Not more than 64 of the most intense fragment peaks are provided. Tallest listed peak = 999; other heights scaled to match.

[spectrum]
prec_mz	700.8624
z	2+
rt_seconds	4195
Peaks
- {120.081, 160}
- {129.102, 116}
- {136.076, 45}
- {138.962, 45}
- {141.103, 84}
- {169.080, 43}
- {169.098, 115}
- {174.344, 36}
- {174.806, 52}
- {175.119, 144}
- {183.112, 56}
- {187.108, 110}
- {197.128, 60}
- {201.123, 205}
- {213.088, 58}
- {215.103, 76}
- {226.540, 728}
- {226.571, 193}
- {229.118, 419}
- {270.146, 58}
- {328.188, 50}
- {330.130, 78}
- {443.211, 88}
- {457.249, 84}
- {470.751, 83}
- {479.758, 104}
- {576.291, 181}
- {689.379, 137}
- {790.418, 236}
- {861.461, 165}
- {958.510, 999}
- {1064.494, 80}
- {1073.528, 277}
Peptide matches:
#1 LDVDPATITWNR	confident, 99%
Modified residues: none
Molecular formula: C62H97N17O20
Theoretical neutral mass: 1399.7096 Da
Precursor error: +0.5 ppm
Share of listed intensity explained: 68%
Residues the ladder does not order: L1-D2, T9-N11
Peaks accounted for: PA-CO internal (141.103), PA internal (169.098), y1+ (175.119), DV-CO internal (187.108), a2+ (201.123), DP internal (213.088), DV internal (215.103), b2+ (229.118), PAT internal (270.146), b3+ (328.188), DVD internal (330.130), b4+ (443.211), y8-H2O++ (470.751), y8++ (479.758), y4+ (576.291), y5+ (689.379), y6+ (790.418), y7+ (861.461), y8+ (958.510), y9+ (1073.528)

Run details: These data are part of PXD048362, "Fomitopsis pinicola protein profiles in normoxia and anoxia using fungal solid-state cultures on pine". The sample is from Fomitopsis pinicola. Enzymatic digestion was performed using trypsin. Measured on Orbitrap Exploris 480.